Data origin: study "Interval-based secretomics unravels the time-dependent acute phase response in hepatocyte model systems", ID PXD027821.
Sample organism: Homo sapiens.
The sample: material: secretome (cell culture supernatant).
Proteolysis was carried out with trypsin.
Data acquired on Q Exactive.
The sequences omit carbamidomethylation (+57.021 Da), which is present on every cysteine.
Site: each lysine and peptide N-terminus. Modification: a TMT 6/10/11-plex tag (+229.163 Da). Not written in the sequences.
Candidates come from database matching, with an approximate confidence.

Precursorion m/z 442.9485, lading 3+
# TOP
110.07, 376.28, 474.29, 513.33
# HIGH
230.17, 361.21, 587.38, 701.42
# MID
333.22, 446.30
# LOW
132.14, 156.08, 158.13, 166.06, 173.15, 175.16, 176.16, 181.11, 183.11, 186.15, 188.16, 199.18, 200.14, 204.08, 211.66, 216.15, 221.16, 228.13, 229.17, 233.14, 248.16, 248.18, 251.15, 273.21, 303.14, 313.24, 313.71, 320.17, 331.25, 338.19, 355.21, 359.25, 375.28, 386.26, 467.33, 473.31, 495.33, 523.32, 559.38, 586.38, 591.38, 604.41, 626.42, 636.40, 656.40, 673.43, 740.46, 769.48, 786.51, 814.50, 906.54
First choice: MLLNLHK
Conf.: near certain, 99%
Competing matches: n/a
Calculated mass: 1325.8259 Da
Error: -1.7 ppm
Bonds covered: 6 of 6
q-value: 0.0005
Source protein: 26S proteasome non-ATPase regulatory subunit 14 (PSMD14, O00487)
Location: 216-222
Identified fragments: {"H immonium": 110.07, "int LN-CO": 200.14, "int LN": 228.13, "cleaved tag": 230.17, "int LH": 251.15, "y3++": 313.71, "a1+": 333.22, "b1+": 361.21, "y1+": 376.28, "a2+": 446.30, "b2+": 474.29, "y2-H2O+": 495.33, "y2+": 513.33, "a3+": 559.38, "b3+": 587.38, "y3+": 626.42, "a4+": 673.43, "b4+": 701.42, "y4+": 740.46, "a5+": 786.51, "b5+": 814.50}